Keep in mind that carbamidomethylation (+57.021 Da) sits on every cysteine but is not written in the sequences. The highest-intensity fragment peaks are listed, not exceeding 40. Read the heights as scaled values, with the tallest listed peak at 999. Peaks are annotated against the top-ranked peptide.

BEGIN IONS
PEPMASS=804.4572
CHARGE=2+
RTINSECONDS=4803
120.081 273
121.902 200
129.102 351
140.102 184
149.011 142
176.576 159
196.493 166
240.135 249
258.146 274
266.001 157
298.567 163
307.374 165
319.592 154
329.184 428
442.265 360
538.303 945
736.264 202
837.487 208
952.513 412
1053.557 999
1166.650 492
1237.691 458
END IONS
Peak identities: y4+ at 538.303, y7+ at 837.487, y8+ at 952.513, y9+ at 1053.557, y10+ at 1166.650, y11+ at 1237.691, b3+ at 258.146, b5+ at 442.265, y1-H2O+ at 129.102, b3-H2O+ at 240.135, internal GSLA at 329.184, imm(F) at 120.081
Ranking:
- IGSLAITDVSLPFFK, probability 0.99
Modified residues: none; Elemental formula: C77H122N16O21; Backbone bonds with an ion: 7 of 14; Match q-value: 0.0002; Taxon: Aspergillus oryzae; Residues the ladder does not order: I1-S3, V9-L11, P12-K15

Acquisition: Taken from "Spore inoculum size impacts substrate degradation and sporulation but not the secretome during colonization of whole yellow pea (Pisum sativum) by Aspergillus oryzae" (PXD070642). Organisms in this study: Lathyrus oleraceus and Aspergillus oryzae RIB40. Sample conditions: material: aqueous extract of colonized pea; time: 7 days; medium: whole yellow pea (solid-state fermentation). Cleaved with trypsin. Recorded on Orbitrap Exploris 480.